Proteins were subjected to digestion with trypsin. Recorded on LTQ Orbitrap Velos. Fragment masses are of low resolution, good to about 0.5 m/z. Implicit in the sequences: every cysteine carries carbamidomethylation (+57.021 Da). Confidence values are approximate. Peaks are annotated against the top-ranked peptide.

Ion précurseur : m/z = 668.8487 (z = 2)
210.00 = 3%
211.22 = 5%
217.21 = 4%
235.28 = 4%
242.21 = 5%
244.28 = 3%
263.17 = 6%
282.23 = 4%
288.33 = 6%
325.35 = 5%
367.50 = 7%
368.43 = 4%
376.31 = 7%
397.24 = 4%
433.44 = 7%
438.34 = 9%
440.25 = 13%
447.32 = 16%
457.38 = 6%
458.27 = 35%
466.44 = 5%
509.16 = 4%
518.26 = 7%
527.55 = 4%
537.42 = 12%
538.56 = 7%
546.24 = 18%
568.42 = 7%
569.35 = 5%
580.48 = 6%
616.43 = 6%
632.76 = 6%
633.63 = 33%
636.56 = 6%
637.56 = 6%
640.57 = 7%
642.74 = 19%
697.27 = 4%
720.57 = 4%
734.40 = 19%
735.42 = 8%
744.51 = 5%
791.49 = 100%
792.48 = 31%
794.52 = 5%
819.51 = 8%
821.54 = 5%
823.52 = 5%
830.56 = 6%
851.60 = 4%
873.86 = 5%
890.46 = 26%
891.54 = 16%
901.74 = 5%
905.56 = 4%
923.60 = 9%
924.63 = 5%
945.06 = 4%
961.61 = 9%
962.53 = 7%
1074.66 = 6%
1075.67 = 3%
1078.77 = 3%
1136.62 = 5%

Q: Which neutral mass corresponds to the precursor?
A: Neutral mass: 1335.683 Da; formula: (m/z − 1.00728) × 2.

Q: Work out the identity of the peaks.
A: a2 = 235.28 | b2 = 263.17 | b3 = 376.31 | b4 = 447.32 | b5 = 546.24 | y6 = 734.40 | y6 iso1 = 735.42 | y7 = 791.49 | y7 iso1 = 792.48 | y8 = 890.46 | y8 iso1 = 891.54 | y9 = 961.61 | y9 iso1 = 962.53 | y10 = 1074.66 | y10 iso1 = 1075.67

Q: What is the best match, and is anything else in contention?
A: YVLAVGPEDFAR - 99%

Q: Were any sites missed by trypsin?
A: No.

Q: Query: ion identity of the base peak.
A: The ion at m/z 791.49 is y7, corresponding to the last 7 residues (GPEDFAR), charge 1+.

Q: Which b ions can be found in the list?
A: b2, b3, b4 and b5.